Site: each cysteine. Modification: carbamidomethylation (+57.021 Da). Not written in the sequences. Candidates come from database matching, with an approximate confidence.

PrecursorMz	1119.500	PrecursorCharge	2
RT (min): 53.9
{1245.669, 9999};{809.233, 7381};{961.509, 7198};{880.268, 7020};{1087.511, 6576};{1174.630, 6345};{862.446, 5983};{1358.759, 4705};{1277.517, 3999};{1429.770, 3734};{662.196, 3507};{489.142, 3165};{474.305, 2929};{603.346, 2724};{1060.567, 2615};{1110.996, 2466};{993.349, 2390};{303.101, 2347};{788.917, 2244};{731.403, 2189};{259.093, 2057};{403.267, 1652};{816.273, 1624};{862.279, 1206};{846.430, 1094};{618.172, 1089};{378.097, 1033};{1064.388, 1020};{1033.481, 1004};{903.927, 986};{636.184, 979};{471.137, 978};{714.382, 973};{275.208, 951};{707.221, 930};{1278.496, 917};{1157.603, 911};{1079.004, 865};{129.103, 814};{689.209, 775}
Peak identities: 275.208 = y2 +KK | 403.267 = y3 +Q | 474.305 = y4 +A | 603.346 = y5 +E | 731.403 = y6 +Q | 862.446 = y7 +M | 961.509 = y8 +V | 1060.567 = y9 +V | 1174.630 = y10 +N | 1245.669 = y11 +A | 1358.759 = y12 +L | 1429.770 = y13 +A | 788.917 = y14++ +M[Oxidation] | 846.430 = y15++ +D | 903.927 = y16++ +D | 303.101 = b2 +[Acetyl]-ME | 662.196 = b5 +EDD | 809.233 = b6 +M[Oxidation] | 880.268 = b7 +A | 993.349 = b8 +L | 1064.388 = b9 +A | 1277.517 = b11 +NV | 129.103 = y1-H2O | 714.382 = y6-NH3 | 1157.603 = y10-NH3 | 816.273 = b7-CH4SO | 1087.511 = prec-CH4SO++ | 1110.996 = prec-NH3++ | 259.093 = int EE | 378.097 = int DDM[Oxidation]
Potential peptides:
1. [Acetyl]-MEEDDM[Oxidation]ALANVVMQEAQKK, 0.90
Chemical formula: C91H152N24O35S3; Intensity explained: 89%; Bonds covered: 16 of 18; From protein: Condensin-2 complex subunit D3 (NCAPD3, P42695); Position in protein: 1169-1187; Protein's organism: Homo sapiens; Residues the ladder does not order: M1-E2

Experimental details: The sample originates from Homo sapiens. Note that fragmentation was by HCD.